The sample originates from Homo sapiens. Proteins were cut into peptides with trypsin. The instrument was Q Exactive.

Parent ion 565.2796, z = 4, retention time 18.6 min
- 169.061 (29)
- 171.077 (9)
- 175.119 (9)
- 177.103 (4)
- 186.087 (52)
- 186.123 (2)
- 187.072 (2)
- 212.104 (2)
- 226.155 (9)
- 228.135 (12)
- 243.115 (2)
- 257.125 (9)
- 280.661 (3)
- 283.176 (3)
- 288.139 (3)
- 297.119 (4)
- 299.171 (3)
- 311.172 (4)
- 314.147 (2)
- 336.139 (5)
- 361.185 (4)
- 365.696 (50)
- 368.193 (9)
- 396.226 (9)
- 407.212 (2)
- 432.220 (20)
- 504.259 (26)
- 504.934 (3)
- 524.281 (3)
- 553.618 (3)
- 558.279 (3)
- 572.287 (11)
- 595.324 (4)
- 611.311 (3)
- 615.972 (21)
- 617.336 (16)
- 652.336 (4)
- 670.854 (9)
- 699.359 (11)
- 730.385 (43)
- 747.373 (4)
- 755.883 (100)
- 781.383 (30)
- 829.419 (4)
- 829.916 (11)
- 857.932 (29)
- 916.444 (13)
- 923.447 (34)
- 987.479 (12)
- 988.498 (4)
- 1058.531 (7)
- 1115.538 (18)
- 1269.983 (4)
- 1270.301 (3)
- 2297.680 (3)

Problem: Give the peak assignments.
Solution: [(175.12, "y1 +R"), (361.19, "y3 +GE"), (432.22, "y4 +A"), (280.66, "y5^2 +K"), (617.34, "y6 +G"), (730.39, "y7 +P(+15.99)"), (365.70, "y7^2"), (916.44, "y9 +GE"), (987.48, "y10 +A"), (1058.53, "y11 +A"), (1115.54, "y12 +G"), (558.28, "y12^2"), (670.85, "y14^2 +PK"), (699.36, "y15^2 +G"), (755.88, "y16^2 +P(+15.99)"), (504.26, "y16^3"), (829.42, "y17^2 +F"), (857.93, "y18^2 +G"), (923.45, "y19^2 +M"), (615.97, "y19^3"), (186.09, "b2 +GQ"), (257.13, "b3 +A"), (314.15, "b4 +G"), (572.29, "b12^2"), (747.37, "y16-NH3^2"), (169.06, "b2-NH3"), (297.12, "b4-NH3"), (171.08, "P(+15.99)G internal"), (186.12, "KG internal"), (187.07, "GE internal"), (226.16, "PK internal"), (228.14, "AGV internal"), (283.18, "GPK internal"), (288.14, "GVM internal"), (299.17, "P(+15.99)GK internal"), (336.14, "MGF internal"), (396.23, "P(+15.99)GPK internal"), (524.28, "P(+15.99)GPKGA internal")]

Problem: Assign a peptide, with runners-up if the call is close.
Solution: GQAGVMGFP(+15.99)GPKGAAGEP(+15.99)GKAGER, probability 0.90

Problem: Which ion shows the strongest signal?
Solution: For m/z 755.883, the assignment is y16^2: the last 16 residues (PGPKGAAGEPGKAGER), charge 2+.

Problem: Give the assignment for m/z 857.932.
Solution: You are looking at y18^2 at m/z 857.932, which corresponds to the last 18 residues (GFPGPKGAAGEPGKAGER), charge 2+.

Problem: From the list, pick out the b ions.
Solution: b2, b3, b4 and b12.

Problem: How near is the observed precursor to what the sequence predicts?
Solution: The theoretical m/z is 565.2800, which gives an error of -0.7 ppm.